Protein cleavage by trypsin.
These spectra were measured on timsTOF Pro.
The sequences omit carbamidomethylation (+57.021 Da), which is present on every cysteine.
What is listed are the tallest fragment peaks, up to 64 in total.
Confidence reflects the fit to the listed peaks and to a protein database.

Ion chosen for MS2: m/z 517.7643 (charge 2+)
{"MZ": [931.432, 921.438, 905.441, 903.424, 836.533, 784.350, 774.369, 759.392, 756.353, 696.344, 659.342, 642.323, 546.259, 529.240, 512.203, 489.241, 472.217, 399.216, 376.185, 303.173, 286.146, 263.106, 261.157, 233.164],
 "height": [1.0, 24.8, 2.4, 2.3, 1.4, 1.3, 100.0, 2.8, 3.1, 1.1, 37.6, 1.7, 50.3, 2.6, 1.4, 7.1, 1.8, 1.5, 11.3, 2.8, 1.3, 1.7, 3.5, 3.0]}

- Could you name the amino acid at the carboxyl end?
  Arginine, written R.

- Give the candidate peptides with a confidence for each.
  LFDLGGEQR
Confidence: 99%
Alternatives: none close

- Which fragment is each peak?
  774.369 is y7, 546.259 is y5, 659.342 is y6, 921.438 is y8, 376.185 is b3, 489.241 is y4, 261.157 is b2, 756.353 is y7-H2O, 233.164 is a2, 303.173 is y2, 529.240 is y5-NH3, 903.424 is y8-H2O, 472.217 is y4-NH3, 642.323 is y6-NH3, 286.146 is y2-NH3

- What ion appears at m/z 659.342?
  The peak at m/z 659.342 is assigned to y6, which represents the last 6 residues (LGGEQR), charge 1+.

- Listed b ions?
  b2 and b3.

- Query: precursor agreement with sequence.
  theoretical_mz=517.7669; error=-5.0 ppm.

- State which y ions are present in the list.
  y2, y4, y5, y6, y7 and y8.